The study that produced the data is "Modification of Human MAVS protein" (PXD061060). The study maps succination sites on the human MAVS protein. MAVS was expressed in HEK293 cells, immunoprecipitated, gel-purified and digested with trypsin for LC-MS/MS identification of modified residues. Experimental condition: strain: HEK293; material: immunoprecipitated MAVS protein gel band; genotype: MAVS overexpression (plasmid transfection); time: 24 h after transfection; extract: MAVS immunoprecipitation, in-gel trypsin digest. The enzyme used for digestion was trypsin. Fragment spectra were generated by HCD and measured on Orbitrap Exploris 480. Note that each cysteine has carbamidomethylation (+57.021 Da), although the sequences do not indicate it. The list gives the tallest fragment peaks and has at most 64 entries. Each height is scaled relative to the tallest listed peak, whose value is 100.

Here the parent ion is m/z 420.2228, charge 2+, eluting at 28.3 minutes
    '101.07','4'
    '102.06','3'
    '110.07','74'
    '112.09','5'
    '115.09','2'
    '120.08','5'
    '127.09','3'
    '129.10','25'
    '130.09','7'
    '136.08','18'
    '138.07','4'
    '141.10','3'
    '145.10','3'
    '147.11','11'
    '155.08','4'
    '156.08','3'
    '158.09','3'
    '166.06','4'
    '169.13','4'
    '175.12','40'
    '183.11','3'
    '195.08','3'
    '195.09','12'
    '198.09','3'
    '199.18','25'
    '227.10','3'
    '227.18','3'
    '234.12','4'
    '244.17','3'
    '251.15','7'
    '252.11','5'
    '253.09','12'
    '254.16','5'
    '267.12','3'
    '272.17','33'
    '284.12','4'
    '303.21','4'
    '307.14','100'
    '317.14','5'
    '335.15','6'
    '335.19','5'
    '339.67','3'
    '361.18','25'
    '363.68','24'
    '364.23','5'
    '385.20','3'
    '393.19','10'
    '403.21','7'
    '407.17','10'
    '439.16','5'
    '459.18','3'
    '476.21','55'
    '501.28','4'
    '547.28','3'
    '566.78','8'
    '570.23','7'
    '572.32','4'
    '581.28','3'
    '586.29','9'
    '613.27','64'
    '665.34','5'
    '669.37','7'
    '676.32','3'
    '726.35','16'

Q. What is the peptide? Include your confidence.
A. ILHDADR (95%)

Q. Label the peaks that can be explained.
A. H immonium 110.07; R-NH3 immonium 112.09; y1-NH3 158.09; y1 175.12; a2 199.18; b2 227.18; LH internal 251.15; HD internal 253.09; y5 2+ 307.14; y3 361.18; y6 2+ 363.68; b3 364.23; HDAD internal 439.16; y4-NH3 459.18; y4 476.21; y5 613.27; y6 726.35

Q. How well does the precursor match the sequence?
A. Compared with the calculated m/z (420.2221), the error amounts to +1.6 ppm.